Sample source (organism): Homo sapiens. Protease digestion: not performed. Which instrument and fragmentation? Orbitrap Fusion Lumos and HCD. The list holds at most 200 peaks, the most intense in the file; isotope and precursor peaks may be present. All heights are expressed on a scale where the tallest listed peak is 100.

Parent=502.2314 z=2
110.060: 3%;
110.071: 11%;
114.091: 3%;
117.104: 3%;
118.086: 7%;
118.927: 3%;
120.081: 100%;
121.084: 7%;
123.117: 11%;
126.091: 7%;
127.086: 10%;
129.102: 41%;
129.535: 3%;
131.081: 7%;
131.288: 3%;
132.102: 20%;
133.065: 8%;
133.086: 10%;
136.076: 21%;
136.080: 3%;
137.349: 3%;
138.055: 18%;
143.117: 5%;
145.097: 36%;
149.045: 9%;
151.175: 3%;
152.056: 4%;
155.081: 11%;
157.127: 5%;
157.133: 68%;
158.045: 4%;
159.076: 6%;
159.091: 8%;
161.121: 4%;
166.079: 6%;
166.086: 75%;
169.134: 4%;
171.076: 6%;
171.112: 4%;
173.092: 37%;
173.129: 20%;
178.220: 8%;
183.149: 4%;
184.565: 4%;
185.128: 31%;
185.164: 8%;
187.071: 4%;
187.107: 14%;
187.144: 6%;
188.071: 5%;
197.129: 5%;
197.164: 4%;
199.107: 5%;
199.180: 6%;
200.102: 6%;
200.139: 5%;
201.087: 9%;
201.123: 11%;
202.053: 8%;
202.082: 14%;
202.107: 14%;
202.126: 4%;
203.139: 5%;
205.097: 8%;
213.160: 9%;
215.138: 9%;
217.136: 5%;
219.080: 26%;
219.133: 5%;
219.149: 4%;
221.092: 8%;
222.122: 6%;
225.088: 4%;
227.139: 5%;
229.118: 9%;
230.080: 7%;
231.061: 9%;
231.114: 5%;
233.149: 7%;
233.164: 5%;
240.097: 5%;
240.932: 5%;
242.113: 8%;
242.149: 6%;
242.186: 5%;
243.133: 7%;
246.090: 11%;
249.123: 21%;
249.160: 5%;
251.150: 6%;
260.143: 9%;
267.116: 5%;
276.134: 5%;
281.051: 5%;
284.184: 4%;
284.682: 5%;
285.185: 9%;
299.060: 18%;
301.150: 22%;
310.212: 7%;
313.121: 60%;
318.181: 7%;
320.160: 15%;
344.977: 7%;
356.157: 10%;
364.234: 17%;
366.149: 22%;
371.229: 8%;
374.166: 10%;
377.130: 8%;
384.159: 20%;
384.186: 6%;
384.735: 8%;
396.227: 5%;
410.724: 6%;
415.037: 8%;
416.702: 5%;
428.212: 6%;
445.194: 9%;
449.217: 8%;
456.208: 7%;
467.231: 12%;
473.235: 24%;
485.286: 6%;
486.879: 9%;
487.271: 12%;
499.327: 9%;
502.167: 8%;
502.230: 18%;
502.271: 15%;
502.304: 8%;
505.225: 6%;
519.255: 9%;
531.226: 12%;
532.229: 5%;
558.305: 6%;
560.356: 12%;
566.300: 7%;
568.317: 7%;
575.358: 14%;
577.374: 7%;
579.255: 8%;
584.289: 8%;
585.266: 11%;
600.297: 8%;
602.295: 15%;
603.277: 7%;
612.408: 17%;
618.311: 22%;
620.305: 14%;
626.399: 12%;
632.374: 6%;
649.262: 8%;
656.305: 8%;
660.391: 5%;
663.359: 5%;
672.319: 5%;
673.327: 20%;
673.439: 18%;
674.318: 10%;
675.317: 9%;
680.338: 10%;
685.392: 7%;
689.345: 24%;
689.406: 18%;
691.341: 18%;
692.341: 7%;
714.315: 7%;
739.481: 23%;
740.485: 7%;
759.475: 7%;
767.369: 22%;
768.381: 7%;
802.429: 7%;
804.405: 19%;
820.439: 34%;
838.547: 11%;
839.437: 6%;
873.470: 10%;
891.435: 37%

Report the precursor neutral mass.
The value is 1002.448 Da, the product of (m/z − 1.00728) and 2.

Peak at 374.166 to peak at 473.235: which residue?
Spacing 99.069 -> valine (V), residue mass 99.068.

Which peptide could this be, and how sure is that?
ATSNVFAM(ox)F
P(correct): 0.99

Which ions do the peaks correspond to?
ion	m/z
y1 +F	166.086
y2 +M(ox)	313.121
y3 +A	384.159
y4 +F	531.226
b2 +AT	173.092
b4 +SN	374.166
b5 +V	473.235
b6 +F	620.305
b7 +A	691.341
y2-64	249.123
y3-64	320.160
y3-18	366.149
y4-64	467.231
y5-64	566.300
y6-64	680.338
y7-64	767.369
b2-18	155.081
b3-18	242.113
b4-18	356.157
b5-17	456.208
b6-18	602.295
b6-17	603.277
b7-18	673.327
b7-17	674.318
a2	145.097
parent(2+)	502.230
int. SNV	301.150
int. VFA	318.181
imm. F	120.081
imm. F iso1	121.084
y4 iso1	532.229
b7 iso1	692.341

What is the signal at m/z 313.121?
m/z 313.121 is labelled y2, which refers to the last 2 residues (MF), charge 1+.

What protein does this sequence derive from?
Myosin regulatory light polypeptide 9 (MYL9, P24844), residues 18 to 26 (shared; other genes: 2).

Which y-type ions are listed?
y1, y2, y3 and y4.

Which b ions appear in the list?
b2, b4, b5, b6 and b7.